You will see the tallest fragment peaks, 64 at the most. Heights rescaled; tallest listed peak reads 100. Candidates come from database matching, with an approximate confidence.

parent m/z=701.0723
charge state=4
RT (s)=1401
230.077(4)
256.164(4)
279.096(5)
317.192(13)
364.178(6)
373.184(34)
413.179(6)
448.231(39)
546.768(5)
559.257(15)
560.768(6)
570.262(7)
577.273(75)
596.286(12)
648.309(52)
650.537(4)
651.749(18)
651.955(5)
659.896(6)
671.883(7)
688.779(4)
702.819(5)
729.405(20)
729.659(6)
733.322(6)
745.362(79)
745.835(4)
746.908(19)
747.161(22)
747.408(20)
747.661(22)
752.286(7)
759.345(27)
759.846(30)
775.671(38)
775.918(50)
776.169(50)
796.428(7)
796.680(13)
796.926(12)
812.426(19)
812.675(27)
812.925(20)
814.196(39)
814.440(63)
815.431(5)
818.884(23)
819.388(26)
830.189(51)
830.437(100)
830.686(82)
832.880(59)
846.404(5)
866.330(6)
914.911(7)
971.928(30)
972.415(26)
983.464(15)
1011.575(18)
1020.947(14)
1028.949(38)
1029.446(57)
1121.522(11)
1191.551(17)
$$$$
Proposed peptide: VGEFHYLHHAPDGGFYDNPAEMAAR
Estimated probability: 99%
Mods: none
Elemental formula: C126H173N35O37S
Calculated mass: 2800.2452 Da
Precursor mass error: +5.3 ppm
Matched intensity: 41%
Backbone bonds with an ion: 14 of 24
Organism: Caulobacter vibrioides
Order taken from the database: V1-H5, P11-G14, Y16-D17, A23-R25
Peak annotations: {"230.08": "DGG internal", "317.19": "y3", "364.18": "y7-H2O 2+", "373.18": "y7 2+", "448.23": "y4", "559.26": "y5-H2O", "560.77": "b9 2+", "570.26": "b5", "577.27": "y5", "596.29": "b10 2+", "648.31": "y6", "733.32": "b6", "745.36": "y7", "759.35": "b14 2+", "759.85": "b14 2+ M+1", "832.88": "b15 2+", "846.40": "b7", "971.93": "b17 2+", "983.46": "b8", "1028.95": "b18 2+", "1029.45": "b18 2+ M+1", "1191.55": "b10"}

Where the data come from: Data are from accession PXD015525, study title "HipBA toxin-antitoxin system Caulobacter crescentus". Organism of origin: Caulobacter vibrioides NA1000. Experimental condition: strain: NA1000; material: cells; genotype: wild type; time: exponential phase; medium: PYE; extract: SCX fraction, IMAC phosphopeptide enrichment. Digestion: trypsin. Mass spectrometer: Q Exactive. Fragmentation method: HCD.